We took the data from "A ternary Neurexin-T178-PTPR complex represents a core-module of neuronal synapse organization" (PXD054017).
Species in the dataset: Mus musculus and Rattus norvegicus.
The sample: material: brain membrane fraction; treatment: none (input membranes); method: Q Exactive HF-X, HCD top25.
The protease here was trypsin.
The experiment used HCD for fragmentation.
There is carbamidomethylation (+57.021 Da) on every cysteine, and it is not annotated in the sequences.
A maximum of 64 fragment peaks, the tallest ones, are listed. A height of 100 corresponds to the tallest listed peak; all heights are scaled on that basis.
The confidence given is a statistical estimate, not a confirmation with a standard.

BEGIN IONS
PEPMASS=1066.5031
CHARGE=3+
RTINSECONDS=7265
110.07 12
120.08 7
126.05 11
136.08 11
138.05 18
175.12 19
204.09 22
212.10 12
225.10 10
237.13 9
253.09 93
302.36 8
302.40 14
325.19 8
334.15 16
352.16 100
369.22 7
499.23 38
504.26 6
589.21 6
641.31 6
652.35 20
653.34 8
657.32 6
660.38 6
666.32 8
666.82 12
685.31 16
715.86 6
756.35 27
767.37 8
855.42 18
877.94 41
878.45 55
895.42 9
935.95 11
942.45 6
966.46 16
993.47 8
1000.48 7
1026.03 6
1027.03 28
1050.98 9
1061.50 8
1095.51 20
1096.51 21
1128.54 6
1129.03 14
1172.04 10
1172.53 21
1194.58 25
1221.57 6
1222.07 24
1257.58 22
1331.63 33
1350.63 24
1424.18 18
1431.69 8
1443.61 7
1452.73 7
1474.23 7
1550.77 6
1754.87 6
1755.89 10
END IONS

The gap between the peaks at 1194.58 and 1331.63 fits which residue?
Observed 137.05, residue mass 137.06, matched to histidine (H).

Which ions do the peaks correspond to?
175.12 (y1 +R), 652.35 (y6), 767.37 (y7 +D), 895.42 (y8 +Q), 966.46 (y9 +A), 1095.51 (y10 +E), 1194.58 (y11 +V), 1331.63 (y12 +H), 666.32 (y12++), 715.86 (y13++ +V), 1754.87 (y16 +PNL), 877.94 (y16++), 1128.54 (y21++), 1172.04 (y22++ +S), 1221.57 (y23++ +V), 253.09 (b2 +DH), 352.16 (b3 +V), 499.23 (b4 +F), 685.31 (b5 +W), 756.35 (b6 +A), 855.42 (b7 +V), 942.45 (b8 +S), 1443.61 (b13), 657.32 (y12-H2O++), 334.15 (b3-H2O), 993.47 (b18-H2O++), 225.10 (a2), 212.10 (internal-PN), 237.13 (internal-HV), 325.19 (internal-PNL), 504.26 (internal-VFWA), 660.38 (internal-PNLVHV), 110.07 (immonium H), 120.08 (immonium F), 136.08 (immonium Y), 653.34 (y6 isotope), 666.82 (y12++ isotope), 878.45 (y16++ isotope), 1096.51 (y10 isotope), 1129.03 (y21++ isotope), 1172.53 (y22++ isotope), 1755.89 (y16 isotope)

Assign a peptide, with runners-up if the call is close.
DHVFWAVSGVDDDPNLVHVEAQDLSGGYR (high)

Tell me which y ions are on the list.
y1, y6, y7, y8, y9, y10, y11, y12, y13, y16, y21, y22 and y23.

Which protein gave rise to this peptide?
VPS10 domain-containing receptor SorCS2 (Sorcs2, Q9EPR5, Mus musculus), residues 292 to 320.